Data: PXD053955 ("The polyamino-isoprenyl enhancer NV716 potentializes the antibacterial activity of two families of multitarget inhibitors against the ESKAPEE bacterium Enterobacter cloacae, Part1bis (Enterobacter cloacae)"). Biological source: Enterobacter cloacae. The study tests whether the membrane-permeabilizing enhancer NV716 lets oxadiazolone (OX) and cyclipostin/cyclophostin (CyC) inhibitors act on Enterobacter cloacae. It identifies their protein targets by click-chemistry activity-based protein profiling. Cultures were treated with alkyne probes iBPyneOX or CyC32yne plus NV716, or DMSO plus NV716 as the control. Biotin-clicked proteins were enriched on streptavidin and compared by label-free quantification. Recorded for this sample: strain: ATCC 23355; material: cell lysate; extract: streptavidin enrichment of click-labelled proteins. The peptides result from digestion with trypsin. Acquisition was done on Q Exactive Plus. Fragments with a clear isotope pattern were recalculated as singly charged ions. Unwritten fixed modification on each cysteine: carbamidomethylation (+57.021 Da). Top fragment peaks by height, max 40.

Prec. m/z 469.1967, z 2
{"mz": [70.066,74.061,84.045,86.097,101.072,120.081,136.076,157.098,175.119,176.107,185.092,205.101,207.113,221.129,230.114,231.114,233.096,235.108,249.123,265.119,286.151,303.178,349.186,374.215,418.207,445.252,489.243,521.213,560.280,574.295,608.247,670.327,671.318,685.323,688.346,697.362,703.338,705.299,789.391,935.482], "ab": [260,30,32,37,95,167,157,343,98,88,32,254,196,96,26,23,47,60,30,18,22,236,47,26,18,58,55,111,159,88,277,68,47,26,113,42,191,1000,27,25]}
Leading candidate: TMPSGCER
Posterior probability: 98%
Modifications: only the fixed ones
Calculated mass: 936.3793 Da
Explained intensity: 53%
Source protein: Hydroxyacid dehydrogenase (HWQ14_06310, A0A7H8UBS4)
Location: 179-186
Neutral mass: 936.379 Da
Order taken from the database: T1-M2, G5-E7
Matched peaks: y_6 (705.299); internal PS-CO (157.098); y_5 (608.247); imm. P (70.066); a_2 (205.101); y_4 (521.213); y_1 (175.119); b_2 (233.096); internal PS (185.092); imm. E-H2O (84.045); a_1 (74.061); y_2-H2O (286.151)